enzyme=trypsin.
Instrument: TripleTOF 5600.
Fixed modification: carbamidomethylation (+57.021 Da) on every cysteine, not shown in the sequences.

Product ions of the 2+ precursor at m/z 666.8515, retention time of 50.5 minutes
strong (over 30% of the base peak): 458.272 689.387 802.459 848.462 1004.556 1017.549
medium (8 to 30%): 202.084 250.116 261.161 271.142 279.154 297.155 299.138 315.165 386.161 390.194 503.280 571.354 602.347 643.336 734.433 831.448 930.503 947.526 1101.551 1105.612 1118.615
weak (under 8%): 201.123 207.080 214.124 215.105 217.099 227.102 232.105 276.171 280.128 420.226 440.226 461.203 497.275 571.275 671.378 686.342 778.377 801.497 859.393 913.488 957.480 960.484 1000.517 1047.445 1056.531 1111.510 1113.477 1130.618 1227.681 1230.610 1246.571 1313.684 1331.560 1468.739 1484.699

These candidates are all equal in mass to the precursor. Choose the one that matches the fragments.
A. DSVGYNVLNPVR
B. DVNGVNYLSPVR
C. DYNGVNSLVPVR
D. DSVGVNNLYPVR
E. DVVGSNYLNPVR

Candidate B.

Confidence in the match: 0.99
Ion assignments: b2 215.105; internal VNG 271.142; b4 386.161; y4 458.272; y5 571.354; y6 734.433; y7-17 831.448; y7 848.462; y8-17 930.503; y8 947.526; y9 1004.556; y10-17 1101.551; y10 1118.615